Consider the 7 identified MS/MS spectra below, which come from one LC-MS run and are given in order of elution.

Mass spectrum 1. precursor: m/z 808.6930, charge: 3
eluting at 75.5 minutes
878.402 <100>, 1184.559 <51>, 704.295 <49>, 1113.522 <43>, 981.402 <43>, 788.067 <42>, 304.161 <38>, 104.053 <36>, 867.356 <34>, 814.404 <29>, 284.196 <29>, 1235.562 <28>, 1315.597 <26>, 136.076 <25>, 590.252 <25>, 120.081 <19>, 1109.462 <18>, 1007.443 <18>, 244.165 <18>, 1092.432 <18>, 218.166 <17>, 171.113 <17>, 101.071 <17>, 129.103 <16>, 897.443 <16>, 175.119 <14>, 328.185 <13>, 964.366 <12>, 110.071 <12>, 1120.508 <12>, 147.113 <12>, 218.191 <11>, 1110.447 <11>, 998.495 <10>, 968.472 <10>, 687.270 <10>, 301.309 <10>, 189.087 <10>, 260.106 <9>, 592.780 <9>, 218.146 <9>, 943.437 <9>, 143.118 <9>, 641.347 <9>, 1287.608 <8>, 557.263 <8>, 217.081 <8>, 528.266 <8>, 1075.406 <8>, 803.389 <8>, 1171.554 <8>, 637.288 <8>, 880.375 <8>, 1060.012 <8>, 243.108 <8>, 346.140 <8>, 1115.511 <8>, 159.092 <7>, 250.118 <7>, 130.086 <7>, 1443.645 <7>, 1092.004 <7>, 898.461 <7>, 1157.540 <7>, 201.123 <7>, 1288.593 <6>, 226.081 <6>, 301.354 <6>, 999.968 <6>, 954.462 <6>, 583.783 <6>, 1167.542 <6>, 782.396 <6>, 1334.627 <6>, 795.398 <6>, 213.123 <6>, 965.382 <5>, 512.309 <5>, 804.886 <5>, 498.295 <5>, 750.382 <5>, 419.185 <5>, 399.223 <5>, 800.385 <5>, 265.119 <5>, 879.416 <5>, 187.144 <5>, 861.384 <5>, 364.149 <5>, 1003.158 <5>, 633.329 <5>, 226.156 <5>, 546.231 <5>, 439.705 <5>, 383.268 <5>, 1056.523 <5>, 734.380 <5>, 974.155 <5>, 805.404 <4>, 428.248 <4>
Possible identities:
* DTFLRTYTDAMQNYNGNDER (confidence 90%)
Calculated mass: 2423.0448 Da
Mass error: +5.1 ppm
Intensity explained: 47%
Neutral mass: 2423.057 Da
Ion assignments:
- 1184.559: b(10)
- 704.295: y(6)
- 1113.522: b(9)
- 981.402: y(8)
- 304.161: y(2)
- 104.053: imm(M)
- 867.356: y(7)
- 1315.597: b(11)
- 136.076: imm(Y)
- 590.252: y(5)
- 120.081: imm(F)
- 1109.462: y(9)
- 1092.432: y(9)-NH3
- 101.071: imm(Q)
- 897.443: b(7)
- 175.119: y(1)
- 964.366: y(8)-NH3
- 998.495: b(8)
- 687.270: y(6)-NH3
- 189.087: a(2)
- 260.106: internal-MQ
- 592.780: b(10)++
- 1287.608: a(11)
- 557.263: b(9)++
- 217.081: b(2)
- 243.108: internal-QN
- 346.140: b(3)-H2O
- 1443.645: b(12)
- 583.783: b(10)-H2O++
- 1167.542: b(10)-NH3
- 419.185: y(3)
- 265.119: internal-TY
- 364.149: b(3)
- 633.329: b(5)
- 546.231: y(9)-H2O++
- 734.380: b(6)
Likely co-fragmented peptide: AVLVDLEPGTM(ox)DSVR, 2+, precursor 809.41. Ions: b(2) 171.113, b(3) 284.196, b(5) 498.295, y(8) 878.402, y(9) 1007.443, y(11) 1235.562, y(12) 1334.627

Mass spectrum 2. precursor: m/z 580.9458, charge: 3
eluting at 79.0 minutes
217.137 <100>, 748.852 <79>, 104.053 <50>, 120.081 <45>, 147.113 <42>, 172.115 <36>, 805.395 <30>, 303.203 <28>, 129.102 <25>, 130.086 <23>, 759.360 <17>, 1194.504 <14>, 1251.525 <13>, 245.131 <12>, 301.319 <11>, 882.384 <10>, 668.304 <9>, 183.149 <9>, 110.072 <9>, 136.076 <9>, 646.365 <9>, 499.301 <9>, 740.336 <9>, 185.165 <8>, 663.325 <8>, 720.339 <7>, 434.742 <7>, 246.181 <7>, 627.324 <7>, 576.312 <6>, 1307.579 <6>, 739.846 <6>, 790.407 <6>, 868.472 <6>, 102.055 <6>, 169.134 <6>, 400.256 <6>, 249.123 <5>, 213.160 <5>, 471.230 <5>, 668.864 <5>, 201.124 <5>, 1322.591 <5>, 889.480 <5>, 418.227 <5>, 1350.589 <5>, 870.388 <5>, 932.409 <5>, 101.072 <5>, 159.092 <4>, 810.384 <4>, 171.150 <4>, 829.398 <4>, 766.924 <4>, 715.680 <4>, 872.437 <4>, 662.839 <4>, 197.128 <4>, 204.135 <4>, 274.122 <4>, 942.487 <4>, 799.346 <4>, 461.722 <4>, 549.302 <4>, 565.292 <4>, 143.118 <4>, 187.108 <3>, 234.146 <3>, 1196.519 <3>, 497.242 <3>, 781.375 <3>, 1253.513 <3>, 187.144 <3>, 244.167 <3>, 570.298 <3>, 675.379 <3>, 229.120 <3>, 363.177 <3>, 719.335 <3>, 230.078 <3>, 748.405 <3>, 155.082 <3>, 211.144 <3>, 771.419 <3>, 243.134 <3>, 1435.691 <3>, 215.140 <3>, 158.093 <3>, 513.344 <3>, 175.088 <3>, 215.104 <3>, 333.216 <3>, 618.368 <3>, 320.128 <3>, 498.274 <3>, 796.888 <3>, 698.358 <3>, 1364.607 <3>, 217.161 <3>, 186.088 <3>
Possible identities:
* MLGNGRLEAMCFDGVK (confidence 99%)
Calculated mass: 1739.8157 Da
Mass error: -0.1 ppm
Intensity explained: 56%
Neutral mass: 1739.816 Da
Ion assignments:
- 217.137: a(2)
- 748.852: y(14)++
- 104.053: imm(M)
- 120.081: imm(F)
- 147.113: y(1)
- 805.395: y(15)++
- 303.203: y(3)
- 129.102: y(1)-H2O
- 130.086: y(1)-NH3
- 245.131: b(2)
- 668.304: y(6)
- 740.336: y(14)-NH3++
- 663.325: y(12)++
- 720.339: y(13)++
- 246.181: y(2)
- 739.846: y(14)-H2O++
- 102.055: imm(E)
- 418.227: y(4)
- 870.388: y(8)
- 942.487: b(9)
- 799.346: y(7)
- 565.292: y(5)
- 243.134: internal-LE
- 215.140: internal-LE-CO
- 796.888: y(15)-NH3++

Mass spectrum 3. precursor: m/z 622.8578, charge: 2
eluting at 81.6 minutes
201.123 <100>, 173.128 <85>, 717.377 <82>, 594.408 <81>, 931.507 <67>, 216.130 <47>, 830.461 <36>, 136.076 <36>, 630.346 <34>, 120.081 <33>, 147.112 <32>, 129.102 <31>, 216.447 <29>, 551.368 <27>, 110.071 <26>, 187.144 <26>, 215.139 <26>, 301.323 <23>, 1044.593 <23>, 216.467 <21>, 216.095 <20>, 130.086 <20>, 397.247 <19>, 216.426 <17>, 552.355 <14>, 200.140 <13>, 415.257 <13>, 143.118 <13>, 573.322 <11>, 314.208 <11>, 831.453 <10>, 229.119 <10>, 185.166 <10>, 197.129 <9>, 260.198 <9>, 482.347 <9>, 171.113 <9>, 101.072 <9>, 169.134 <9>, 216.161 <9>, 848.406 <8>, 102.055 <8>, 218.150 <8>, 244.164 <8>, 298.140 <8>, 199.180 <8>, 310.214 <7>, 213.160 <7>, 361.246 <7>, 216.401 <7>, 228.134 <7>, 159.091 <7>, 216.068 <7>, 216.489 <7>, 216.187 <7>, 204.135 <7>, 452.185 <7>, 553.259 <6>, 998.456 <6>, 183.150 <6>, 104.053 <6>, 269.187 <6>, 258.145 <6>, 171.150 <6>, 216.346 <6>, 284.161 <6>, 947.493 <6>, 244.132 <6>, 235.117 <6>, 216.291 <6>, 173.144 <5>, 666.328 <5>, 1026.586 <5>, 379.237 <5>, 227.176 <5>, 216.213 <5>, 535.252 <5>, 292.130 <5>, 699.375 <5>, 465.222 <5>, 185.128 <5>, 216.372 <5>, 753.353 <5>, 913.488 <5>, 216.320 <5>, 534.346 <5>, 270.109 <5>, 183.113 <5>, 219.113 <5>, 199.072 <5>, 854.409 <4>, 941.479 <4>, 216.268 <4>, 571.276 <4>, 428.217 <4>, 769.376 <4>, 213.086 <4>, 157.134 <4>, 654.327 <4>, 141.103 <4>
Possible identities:
* SLLTLSGPDTLK (confidence 99%)
Calculated mass: 1243.7024 Da
Mass error: -1.1 ppm
Intensity explained: 41%
Neutral mass: 1243.701 Da
Ion assignments:
- 201.123: b(2)
- 173.128: a(2)
- 717.377: y(7)
- 931.507: y(9)
- 830.461: y(8)
- 630.346: y(6)
- 147.112: y(1)
- 129.102: y(1)-H2O
- 1044.593: y(10)
- 130.086: y(1)-NH3
- 397.247: b(4)-H2O
- 415.257: b(4)
- 573.322: y(5)
- 314.208: b(3)
- 260.198: y(2)
- 361.246: y(3)
- 258.145: internal-LSG
- 1026.586: y(10)-H2O
- 270.109: internal-GPD
- 183.113: b(2)-H2O

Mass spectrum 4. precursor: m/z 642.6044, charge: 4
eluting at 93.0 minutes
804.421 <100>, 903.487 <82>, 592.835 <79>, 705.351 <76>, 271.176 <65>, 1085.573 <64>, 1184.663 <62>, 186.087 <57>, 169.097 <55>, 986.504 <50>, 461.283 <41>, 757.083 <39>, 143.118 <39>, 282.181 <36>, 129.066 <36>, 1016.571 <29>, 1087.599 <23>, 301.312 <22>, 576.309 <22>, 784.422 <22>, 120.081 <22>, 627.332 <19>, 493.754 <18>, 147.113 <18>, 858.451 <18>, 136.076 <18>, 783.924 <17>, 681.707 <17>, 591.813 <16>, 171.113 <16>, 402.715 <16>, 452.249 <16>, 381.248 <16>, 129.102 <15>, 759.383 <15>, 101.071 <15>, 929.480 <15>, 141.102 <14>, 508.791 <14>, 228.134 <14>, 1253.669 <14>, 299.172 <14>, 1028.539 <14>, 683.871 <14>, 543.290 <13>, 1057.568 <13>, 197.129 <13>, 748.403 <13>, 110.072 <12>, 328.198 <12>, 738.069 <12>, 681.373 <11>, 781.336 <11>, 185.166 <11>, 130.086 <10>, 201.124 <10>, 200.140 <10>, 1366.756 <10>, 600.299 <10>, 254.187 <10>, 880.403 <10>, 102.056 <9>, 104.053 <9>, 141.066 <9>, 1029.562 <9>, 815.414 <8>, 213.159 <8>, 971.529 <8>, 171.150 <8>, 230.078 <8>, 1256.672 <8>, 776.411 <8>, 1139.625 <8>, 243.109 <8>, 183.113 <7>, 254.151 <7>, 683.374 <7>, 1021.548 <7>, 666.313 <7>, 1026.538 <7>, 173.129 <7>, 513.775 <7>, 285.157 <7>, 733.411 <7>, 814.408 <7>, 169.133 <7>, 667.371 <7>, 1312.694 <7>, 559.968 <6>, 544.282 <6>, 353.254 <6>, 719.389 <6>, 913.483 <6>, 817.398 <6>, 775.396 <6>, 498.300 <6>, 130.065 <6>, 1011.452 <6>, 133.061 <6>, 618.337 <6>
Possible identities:
* AGGLGGLGTRPAFEVPAIVVEDTRGK (confidence 99%)
Calculated mass: 2566.3867 Da
Mass error: +0.7 ppm
Intensity explained: 62%
Neutral mass: 2566.388 Da
Ion assignments:
- 804.421: y(7)
- 903.487: y(8)
- 592.835: y(11)++
- 705.351: y(6)
- 271.176: a(4)
- 1184.663: y(11)
- 186.087: b(3)
- 169.097: internal-PA
- 461.283: y(4)
- 757.083: y(22)+++
- 143.118: internal-GL-CO
- 282.181: internal-PAI
- 129.066: b(2)
- 1016.571: y(9)
- 1087.599: y(10)
- 576.309: y(5)
- 120.081: imm(F)
- 147.113: y(1)
- 681.707: y(19)+++ iso1
- 171.113: internal-GL
- 402.715: y(7)++
- 452.249: y(8)++
- 381.248: internal-VPAI
- 129.102: y(1)-H2O
- 101.071: a(2)
- 141.102: internal-PA-CO
- 508.791: y(9)++
- 228.134: internal-GGL
- 299.172: b(4)
- 197.129: internal-VP
- 738.069: y(21)+++
- 681.373: y(19)+++
- 185.166: internal-IV-CO
- 130.086: y(1)-NH3
- 102.056: imm(E)
- 213.159: internal-IV
- 776.411: b(17)++
- 683.374: b(15)-H2O++
- 1021.548: y(19)++
- 285.157: internal-GGLG
- 169.133: internal-VP-CO
Likely co-fragmented peptide: YSHVDLVVMVDGFEGEK, 3+, precursor 641.98. Ions: y(6) 666.313, y(7) 781.336, b(7) 814.408, y(8) 880.403, b(8) 913.483

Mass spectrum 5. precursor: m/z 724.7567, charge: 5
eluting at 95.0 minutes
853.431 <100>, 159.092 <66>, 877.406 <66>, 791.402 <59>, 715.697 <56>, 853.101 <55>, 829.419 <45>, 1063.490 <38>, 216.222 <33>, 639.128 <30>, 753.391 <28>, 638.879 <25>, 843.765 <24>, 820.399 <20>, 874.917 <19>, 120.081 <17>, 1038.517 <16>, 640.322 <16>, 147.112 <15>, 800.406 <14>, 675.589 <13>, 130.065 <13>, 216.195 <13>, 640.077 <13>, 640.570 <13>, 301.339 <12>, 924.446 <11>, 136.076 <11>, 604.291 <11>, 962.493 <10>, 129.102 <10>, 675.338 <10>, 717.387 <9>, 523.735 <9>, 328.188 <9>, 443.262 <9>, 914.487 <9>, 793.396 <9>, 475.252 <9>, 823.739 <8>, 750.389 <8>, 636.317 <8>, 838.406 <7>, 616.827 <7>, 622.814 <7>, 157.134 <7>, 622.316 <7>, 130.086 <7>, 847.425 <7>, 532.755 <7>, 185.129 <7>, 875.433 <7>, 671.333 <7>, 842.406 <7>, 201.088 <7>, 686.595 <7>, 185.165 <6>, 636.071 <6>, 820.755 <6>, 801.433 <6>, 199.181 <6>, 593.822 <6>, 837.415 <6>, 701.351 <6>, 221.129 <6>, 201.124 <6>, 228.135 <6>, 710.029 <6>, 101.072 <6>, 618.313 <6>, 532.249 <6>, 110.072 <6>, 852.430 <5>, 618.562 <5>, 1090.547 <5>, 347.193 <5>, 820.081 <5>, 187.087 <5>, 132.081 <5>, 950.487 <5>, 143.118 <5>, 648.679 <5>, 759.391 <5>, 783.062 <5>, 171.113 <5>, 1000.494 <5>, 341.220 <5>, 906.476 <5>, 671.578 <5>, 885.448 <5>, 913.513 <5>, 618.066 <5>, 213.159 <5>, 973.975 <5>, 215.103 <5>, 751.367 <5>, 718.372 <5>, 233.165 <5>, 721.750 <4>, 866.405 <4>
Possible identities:
* LRLSNRPAFMPSEGRMVSDINNAWGCLEQAEK (confidence 90%)
Calculated mass: 3618.7494 Da
Mass error: -0.6 ppm
Intensity explained: 52%
Neutral mass: 3618.747 Da
Ion assignments:
- 853.431: b(23)+++ iso1
- 159.092: imm(W)
- 877.406: y(8)
- 791.402: b(21)+++
- 715.697: b(19)+++
- 853.101: b(23)+++
- 829.419: b(22)+++
- 1063.490: y(9)
- 753.391: b(20)+++
- 820.399: y(7)
- 120.081: imm(F)
- 147.112: y(1)
- 604.291: y(5)
- 129.102: y(1)-H2O
- 717.387: y(6)
- 523.735: y(9)-NH3++
- 475.252: y(4)
- 750.389: b(13)++
- 130.086: y(1)-NH3
- 532.755: y(9)++ iso1
- 201.088: internal-AE
- 593.822: b(10)++
- 201.124: internal-LS
- 228.135: internal-IN
- 101.072: imm(Q)
- 532.249: y(9)++
- 347.193: y(3)

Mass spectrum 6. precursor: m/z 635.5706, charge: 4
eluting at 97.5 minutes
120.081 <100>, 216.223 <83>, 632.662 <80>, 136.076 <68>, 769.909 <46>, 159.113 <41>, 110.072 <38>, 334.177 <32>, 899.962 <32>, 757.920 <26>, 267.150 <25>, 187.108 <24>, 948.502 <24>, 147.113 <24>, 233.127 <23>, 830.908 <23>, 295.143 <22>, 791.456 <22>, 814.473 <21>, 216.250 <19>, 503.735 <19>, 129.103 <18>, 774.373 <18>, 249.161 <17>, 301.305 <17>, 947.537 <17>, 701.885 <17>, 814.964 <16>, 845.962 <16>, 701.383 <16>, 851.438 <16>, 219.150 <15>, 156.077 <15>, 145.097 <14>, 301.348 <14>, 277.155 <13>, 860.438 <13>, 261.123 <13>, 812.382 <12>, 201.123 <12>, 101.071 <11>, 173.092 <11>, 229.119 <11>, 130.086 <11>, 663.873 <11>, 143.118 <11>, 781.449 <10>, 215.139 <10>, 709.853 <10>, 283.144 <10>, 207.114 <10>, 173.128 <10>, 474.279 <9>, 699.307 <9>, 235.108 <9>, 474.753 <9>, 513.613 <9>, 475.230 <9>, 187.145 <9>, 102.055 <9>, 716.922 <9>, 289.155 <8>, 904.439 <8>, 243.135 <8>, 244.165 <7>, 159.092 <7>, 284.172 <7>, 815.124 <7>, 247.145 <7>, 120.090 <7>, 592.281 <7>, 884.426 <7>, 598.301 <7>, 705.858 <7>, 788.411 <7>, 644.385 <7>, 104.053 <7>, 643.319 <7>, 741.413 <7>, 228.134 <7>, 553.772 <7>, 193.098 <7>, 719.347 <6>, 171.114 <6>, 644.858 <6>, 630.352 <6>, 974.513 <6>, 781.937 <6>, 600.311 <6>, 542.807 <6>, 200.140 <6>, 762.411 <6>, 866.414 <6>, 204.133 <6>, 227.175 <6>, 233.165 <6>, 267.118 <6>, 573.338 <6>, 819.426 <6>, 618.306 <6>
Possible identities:
* SVFFYPPYPDEIHGVFAVRNGK (confidence 90%)
Calculated mass: 2538.2696 Da
Mass error: -6.4 ppm
Intensity explained: 52%
Neutral mass: 2538.253 Da
Ion assignments:
- 120.081: imm(F)
- 632.662: y(17)+++
- 136.076: imm(Y)
- 769.909: y(14)++
- 159.113: a(2)
- 110.072: imm(H)
- 334.177: b(3)
- 899.962: y(16)++
- 267.150: internal-FF-CO
- 187.108: b(2)
- 948.502: y(17)++
- 147.113: y(1)
- 233.127: internal-YP-CO
- 295.143: internal-FF
- 791.456: y(7)
- 129.103: y(1)-H2O
- 947.537: y(9)
- 851.438: y(15)++
- 219.150: internal-VF-CO
- 261.123: internal-YP
- 130.086: y(1)-NH3
- 663.873: y(12)++
- 143.118: internal-AV-CO
- 215.139: internal-EI-CO
- 474.279: y(4)
- 513.613: y(14)+++
- 102.055: imm(E)
- 243.135: internal-EI
- 247.145: internal-VF
- 644.385: y(6)
- 171.114: internal-AV
- 600.311: y(16)+++
- 542.807: y(10)++
- 204.133: y(2)
- 573.338: y(5)

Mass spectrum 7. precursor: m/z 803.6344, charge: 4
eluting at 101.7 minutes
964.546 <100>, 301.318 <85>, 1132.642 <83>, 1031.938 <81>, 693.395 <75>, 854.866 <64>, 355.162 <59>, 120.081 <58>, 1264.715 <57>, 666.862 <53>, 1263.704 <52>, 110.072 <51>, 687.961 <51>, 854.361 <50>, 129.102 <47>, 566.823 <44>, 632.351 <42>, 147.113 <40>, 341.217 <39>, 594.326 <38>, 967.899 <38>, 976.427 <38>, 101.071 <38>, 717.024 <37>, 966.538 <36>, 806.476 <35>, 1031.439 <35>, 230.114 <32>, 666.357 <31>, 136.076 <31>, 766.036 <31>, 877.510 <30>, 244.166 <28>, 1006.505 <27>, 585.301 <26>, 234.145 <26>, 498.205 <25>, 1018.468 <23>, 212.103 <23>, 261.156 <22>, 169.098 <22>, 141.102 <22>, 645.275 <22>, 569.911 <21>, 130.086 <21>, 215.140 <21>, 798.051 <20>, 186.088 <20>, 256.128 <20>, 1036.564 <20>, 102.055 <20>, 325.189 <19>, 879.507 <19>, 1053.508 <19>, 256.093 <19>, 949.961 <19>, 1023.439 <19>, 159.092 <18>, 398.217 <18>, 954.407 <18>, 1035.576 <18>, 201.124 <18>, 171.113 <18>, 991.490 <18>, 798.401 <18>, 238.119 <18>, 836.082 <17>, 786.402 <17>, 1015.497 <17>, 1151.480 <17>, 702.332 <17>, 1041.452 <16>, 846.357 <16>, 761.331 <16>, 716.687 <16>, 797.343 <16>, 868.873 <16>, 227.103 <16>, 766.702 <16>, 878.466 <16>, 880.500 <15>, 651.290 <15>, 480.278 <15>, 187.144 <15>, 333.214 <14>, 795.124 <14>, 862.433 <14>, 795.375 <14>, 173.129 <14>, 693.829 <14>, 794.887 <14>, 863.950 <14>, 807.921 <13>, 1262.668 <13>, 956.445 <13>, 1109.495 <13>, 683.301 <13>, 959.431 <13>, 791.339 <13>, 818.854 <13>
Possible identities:
* QGSATDNVCHLFAEHDPEQPASAIVNFVSK (confidence 90%)
Calculated mass: 3210.5040 Da
Mass error: +1.4 ppm
Intensity explained: 47%
Neutral mass: 3210.508 Da
Ion assignments:
- 964.546: y(9)
- 1132.642: y(11)
- 1031.938: b(19)-NH3++
- 693.395: y(6)
- 854.866: b(16)-NH3++
- 355.162: internal-PEQ
- 120.081: imm(F)
- 110.072: imm(H)
- 854.361: b(16)-H2O++
- 129.102: y(1)-H2O
- 566.823: y(11)++
- 147.113: y(1)
- 594.326: y(5)
- 967.899: b(18)-NH3++
- 976.427: b(18)++
- 101.071: a(1)
- 806.476: y(7)
- 1031.439: b(19)-H2O++
- 230.114: internal-ASA
- 877.510: y(8)
- 234.145: y(2)
- 498.205: b(10)-H2O++
- 212.103: internal-ASA-H2O
- 130.086: y(1)-NH3
- 186.088: b(2)
- 256.128: internal-PAS
- 102.055: imm(E)
- 256.093: b(3)-NH3
- 398.217: internal-HLF
- 1035.576: y(10)
- 238.119: internal-PAS-H2O
- 797.343: b(15)-NH3++
- 651.290: b(18)+++
- 480.278: y(4)
- 333.214: y(3)

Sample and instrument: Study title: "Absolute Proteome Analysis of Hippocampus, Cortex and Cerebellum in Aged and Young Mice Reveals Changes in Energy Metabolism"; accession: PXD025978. Sample origin: Mus musculus. Label-free total protein approach proteomics comparing young (1 month) and aged (22 month) mouse brains. Hippocampus, frontal cortex and cerebellum from five animals per age group were analysed to assess age-related changes in energy metabolism and neurotransmission proteins. Protease: trypsin. These are HCD spectra acquired on Q Exactive HF.